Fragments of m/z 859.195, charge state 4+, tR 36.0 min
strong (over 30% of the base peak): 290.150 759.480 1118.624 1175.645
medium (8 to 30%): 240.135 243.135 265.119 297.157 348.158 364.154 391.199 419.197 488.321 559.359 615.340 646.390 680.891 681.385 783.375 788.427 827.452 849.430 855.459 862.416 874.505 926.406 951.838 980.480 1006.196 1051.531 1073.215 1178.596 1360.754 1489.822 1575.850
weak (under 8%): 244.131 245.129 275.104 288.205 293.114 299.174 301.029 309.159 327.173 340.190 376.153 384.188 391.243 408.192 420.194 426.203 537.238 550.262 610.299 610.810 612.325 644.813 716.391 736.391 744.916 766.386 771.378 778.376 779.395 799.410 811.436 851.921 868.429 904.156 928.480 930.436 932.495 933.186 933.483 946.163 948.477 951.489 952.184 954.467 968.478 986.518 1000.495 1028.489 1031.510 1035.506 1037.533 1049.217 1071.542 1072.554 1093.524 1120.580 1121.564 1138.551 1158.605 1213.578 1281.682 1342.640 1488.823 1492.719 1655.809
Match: AFAEYGSFTTLRESAQVSGAK(+57.02)GPFDLSASLLR (prob. 75%); alternatively something unlisted (prob. 25%)
Measured neutral mass: 3432.751 Da
Peak assignments:
244.131  VSG internal
245.129  PF internal
265.119  EY-CO internal
275.104  EY-H2O internal
288.205  y2
290.150  b3
293.114  EY internal
299.174  AQV internal
348.158  FAE internal
364.154  AEY internal
391.199  a4
419.197  b4
488.321  y4
559.359  y5
646.390  y6
680.891  y12^2
716.391  y13^2
736.391  y14-NH3^2
744.916  y14^2
759.480  y7
788.427  y15^2
874.505  y8
932.495  y26^3
951.489  y27^3
1028.489  b20-H2O^2
1072.554  y30^3
1118.624  y10
1121.564  y31^3
1158.605  y11-NH3
1175.645  y11
1360.754  y12
1488.823  y14
1489.822  y14 isotope
1575.850  y15

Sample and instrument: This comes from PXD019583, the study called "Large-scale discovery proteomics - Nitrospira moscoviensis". Organism of origin: Nitrospira moscoviensis. Experimental condition: strain: M-1; genome: NZ_CP011801.1; material: cells; medium: NOB mineral salts medium with nitrite; setting: membrane bioreactor, steady state; extract: membrane protein fraction (DDM solubilised). The peptides come from proteins digested with trypsin. The instrument used was Q Exactive.